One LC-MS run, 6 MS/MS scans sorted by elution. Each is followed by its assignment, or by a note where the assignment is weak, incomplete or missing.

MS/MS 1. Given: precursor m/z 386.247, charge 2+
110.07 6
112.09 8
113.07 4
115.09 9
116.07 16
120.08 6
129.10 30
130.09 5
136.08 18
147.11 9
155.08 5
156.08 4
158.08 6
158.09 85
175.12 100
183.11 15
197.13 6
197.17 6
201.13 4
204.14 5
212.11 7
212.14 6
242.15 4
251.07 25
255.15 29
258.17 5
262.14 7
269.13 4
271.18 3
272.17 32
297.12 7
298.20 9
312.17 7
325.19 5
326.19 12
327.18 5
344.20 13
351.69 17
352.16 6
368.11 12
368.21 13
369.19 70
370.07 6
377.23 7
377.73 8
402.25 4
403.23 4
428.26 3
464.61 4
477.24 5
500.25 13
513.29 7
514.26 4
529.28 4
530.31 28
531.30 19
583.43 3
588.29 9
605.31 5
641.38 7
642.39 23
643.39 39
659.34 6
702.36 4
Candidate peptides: unidentified

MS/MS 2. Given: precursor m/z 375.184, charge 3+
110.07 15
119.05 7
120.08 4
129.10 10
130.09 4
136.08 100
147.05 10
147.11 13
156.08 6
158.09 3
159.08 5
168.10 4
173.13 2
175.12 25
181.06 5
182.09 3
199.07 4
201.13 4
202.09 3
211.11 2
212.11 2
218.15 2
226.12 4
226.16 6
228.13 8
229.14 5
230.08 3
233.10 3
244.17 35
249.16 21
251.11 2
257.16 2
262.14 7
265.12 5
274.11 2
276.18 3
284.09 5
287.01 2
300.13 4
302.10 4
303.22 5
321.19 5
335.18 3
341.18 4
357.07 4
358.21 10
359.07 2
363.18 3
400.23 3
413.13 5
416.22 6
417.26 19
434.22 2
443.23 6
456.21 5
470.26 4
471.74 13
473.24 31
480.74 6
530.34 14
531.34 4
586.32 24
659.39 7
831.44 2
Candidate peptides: unidentified

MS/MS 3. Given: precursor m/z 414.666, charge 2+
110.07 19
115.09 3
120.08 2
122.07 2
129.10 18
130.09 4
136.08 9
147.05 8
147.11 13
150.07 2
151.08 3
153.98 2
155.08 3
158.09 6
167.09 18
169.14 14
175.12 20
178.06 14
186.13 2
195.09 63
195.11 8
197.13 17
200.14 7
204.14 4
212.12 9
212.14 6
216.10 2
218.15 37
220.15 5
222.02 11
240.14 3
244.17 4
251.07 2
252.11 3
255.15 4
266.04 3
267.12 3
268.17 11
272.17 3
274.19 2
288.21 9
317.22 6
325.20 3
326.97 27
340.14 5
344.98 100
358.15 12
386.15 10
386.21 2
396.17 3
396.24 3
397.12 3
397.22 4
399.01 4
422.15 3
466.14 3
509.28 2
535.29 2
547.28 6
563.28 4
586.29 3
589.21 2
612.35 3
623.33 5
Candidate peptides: unknown

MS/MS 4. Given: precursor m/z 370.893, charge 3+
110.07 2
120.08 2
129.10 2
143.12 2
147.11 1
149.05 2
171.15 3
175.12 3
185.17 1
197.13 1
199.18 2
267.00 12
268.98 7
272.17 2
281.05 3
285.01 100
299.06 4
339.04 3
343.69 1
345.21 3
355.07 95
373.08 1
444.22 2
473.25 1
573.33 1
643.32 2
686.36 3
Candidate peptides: unknown

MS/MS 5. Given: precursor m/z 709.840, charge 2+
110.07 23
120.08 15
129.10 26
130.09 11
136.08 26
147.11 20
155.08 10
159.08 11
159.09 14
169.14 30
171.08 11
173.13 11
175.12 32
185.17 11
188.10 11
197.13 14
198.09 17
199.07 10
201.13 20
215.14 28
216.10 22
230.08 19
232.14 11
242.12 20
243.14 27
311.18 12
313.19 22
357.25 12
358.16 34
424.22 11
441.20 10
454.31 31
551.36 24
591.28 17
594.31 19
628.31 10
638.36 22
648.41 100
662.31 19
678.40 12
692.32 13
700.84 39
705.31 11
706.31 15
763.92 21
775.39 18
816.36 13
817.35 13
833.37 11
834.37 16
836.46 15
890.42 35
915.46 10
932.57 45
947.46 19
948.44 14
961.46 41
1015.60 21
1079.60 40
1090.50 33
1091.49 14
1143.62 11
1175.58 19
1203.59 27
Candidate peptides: unassigned

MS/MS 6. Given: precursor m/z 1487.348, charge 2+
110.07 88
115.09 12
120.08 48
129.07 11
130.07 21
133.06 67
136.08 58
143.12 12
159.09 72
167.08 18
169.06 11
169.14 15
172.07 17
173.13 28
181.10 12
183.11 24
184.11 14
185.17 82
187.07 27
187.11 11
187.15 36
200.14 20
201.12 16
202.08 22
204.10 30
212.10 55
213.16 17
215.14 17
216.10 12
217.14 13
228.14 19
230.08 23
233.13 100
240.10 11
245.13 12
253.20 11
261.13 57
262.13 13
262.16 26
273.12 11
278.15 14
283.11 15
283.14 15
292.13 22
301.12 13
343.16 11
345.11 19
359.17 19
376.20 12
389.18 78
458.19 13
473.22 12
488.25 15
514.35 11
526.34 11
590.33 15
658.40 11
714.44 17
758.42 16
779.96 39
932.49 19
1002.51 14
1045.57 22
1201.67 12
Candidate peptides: none found

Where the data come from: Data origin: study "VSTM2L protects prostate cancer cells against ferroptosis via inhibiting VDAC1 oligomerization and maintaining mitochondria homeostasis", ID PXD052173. Species sampled: Homo sapiens. The study asks how VSTM2L regulates ferroptosis in prostate cancer cells through VDAC1. Flag-tagged VDAC1 or VSTM2L was immunoprecipitated from overexpressing LNCaP cells and co-precipitated proteins were identified by mass spectrometry. Experimental condition: strain: LNCaP; material: cells; health: prostate cancer; genotype: overexpression of 3xFlag-VSTM2L; treatment: anti-Flag pull-down of VSTM2L; extract: anti-Flag immunoprecipitate, gel bands. Enzyme: trypsin. The measurements used Q Exactive HF as the mass spectrometer and HCD for fragmentation.